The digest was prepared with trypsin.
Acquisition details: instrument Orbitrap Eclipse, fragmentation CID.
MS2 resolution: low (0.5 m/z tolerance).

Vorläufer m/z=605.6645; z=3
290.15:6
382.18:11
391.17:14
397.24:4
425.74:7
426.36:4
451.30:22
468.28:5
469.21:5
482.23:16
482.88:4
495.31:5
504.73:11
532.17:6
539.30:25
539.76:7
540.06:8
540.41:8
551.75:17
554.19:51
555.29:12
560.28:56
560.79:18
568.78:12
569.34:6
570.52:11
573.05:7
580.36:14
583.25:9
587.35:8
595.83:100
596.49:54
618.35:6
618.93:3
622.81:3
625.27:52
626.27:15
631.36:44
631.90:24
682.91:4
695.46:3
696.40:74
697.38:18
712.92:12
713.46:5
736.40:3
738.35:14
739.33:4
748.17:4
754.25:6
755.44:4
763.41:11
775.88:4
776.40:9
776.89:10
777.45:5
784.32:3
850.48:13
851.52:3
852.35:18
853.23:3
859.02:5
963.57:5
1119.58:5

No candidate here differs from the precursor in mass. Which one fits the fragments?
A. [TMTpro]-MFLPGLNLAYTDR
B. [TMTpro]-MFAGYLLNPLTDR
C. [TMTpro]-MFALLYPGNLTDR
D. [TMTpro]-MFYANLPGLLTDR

Candidate A, [TMTpro]-MFLPGLNLAYTDR. Totals of matched b and y ions: 14 for A, 4 for B, 6 for C and 4 for D.

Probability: 99%
Labelled peaks: 290.15 is y2, 391.17 is y3, 482.23 is b6++, 539.30 is b7++, 551.75 is y10-NH3++ or y10-H2O++, 554.19 is y4, 560.28 is y10++, 583.25 is b2, 595.83 is b8++, 625.27 is y5, 626.27 is y5 isotope, 631.36 is b9++, 696.40 is b3, 697.38 is b3 isotope, 712.92 is b10++, 738.35 is y6, 739.33 is y6 isotope, 763.41 is b11++, 850.48 is b5, 851.52 is b5 isotope, 852.35 is y7, 853.23 is y7 isotope, 963.57 is b6, 1119.58 is y10